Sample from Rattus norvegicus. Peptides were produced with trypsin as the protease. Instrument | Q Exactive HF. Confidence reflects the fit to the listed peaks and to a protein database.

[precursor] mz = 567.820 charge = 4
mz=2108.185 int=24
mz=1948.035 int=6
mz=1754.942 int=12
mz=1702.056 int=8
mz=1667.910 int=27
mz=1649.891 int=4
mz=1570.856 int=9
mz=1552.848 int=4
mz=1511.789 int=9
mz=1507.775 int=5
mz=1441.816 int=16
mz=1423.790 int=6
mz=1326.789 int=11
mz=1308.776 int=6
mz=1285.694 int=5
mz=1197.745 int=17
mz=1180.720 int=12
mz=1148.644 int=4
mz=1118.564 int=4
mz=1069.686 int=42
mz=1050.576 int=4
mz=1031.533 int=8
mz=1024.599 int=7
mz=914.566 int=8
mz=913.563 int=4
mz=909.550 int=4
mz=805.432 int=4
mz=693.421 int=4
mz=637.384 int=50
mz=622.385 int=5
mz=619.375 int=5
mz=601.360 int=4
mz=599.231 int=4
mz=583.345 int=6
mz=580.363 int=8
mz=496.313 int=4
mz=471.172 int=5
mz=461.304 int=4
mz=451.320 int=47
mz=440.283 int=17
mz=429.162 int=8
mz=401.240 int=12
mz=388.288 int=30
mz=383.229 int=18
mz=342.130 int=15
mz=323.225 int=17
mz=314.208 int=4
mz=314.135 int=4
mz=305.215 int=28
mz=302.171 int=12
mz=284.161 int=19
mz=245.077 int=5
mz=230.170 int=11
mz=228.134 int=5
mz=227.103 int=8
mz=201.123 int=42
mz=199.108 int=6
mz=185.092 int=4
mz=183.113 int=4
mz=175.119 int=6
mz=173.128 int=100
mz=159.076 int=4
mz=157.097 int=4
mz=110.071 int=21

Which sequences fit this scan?
TVTVISPEDEQK[TMTpro]GEK[TMTpro], 99%

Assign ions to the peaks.
  157.097 int SP-CO
  173.128 a2
  183.113 b2-H2O
  185.092 int SP
  199.108 int PE-CO
  201.123 b2
  227.103 int PE
  245.077 int ED
  284.161 b3-H2O
  302.171 b3
  305.215 cleaved tag
  314.135 int SPE
  314.208 int TVI
  342.130 int PED
  383.229 b4-H2O
  401.240 b4
  429.162 int SPED
  451.320 y1
  471.172 int PEDE
  496.313 b5-H2O
  580.363 y2
  583.345 b6-H2O
  599.231 int PEDEQ
  601.360 b6
  619.375 y3-H2O
  637.384 y3
  1031.533 int PEDEQK[TMTpro]
  1069.686 y4
  1180.720 y5-NH3
  1197.745 y5
  1308.776 y6-H2O
  1326.789 y6
  1441.816 y7
  1552.848 y8-H2O
  1570.856 y8
  1649.891 y9-H2O
  1667.910 y9
  1754.942 y10

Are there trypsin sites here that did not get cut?
Missed cleavage count: 1; located after K12.

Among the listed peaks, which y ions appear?
y1, y2, y3, y4, y5, y6, y7, y8, y9 and y10.